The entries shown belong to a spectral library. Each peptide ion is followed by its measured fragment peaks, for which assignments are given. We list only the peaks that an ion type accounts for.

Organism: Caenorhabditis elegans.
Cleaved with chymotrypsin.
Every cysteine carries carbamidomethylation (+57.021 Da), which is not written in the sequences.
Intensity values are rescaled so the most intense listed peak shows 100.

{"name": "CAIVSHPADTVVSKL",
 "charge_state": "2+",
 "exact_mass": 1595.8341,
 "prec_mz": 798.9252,
 "peakList": [[232.08, 100, "b2"], [345.16, 97, "b3"], [216.13, 73, "int(SK)"], [929.53, 61, "y9"], [1151.55, 51, "b11"], [1250.62, 50, "b12"], [1052.48, 44, "b10"], [260.20, 41, "y2"], [650.31, 41, "b6-H2O"], [668.32, 39, "b6"], [204.08, 35, "a2"], [347.23, 31, "y3"], [1133.54, 30, "b11-H2O"], [484.24, 29, "int(PADTV)"], [1153.62, 27, "y11"], [640.32, 26, "a6"], [1034.48, 23, "b10-H2O"], [284.12, 22, "int(PAD)"], [583.31, 20, "int(PADTVV)"], [951.44, 20, "b9"], [1252.69, 19, "y12"], [317.16, 18, "a3"], [1066.59, 18, "y10"], [526.75, 16, "b10^2+"], [385.17, 16, "int(PADT)"], [1319.64, 15, "b13-H2O"], [517.74, 14, "b10-H2O^2+"], [1337.65, 14, "b13"], [446.30, 13, "y4"], [198.12, 12, "int(SK-H2O)"], [1123.56, 12, "a11"], [513.25, 12, "b5-H2O"], [444.23, 11, "b4"], [225.10, 11, "int(SH)"], [531.26, 11, "b5"], [1048.58, 9, "y10-H2O"], [243.17, 7, "y2-NH3"], [1222.63, 7, "a12"], [169.10, 6, "int(PA)"], [324.17, 6, "int(VSH)"], [133.04, 6, "a1"], [300.19, 6, "int(IVS)"]]}
Certainty: 99%

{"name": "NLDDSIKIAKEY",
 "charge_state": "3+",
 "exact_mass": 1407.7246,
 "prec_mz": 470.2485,
 "peakList": [[200.14, 100, "a2"], [293.11, 50, "y2-H2O"], [510.26, 41, "y4"], [751.44, 40, "y6"], [136.08, 34, "immonium Y"], [182.08, 33, "y1"], [439.22, 31, "y3"], [623.34, 29, "y5"], [442.27, 26, "int(IAKE)"], [318.09, 24, "int(DDS)"], [1181.61, 19, "y10"], [300.08, 16, "int(DDS-H2O)"], [329.18, 15, "int(AKE)"], [313.22, 13, "int(KIA)"], [951.55, 13, "y8"], [441.32, 12, "int(KIAK)"], [1066.58, 11, "y9"], [431.18, 10, "int(LDDS)"], [367.71, 8, "y6-NH3^2+"], [311.17, 7, "int(AKE-H2O)"], [864.52, 7, "y7"]]}
Certainty: 99%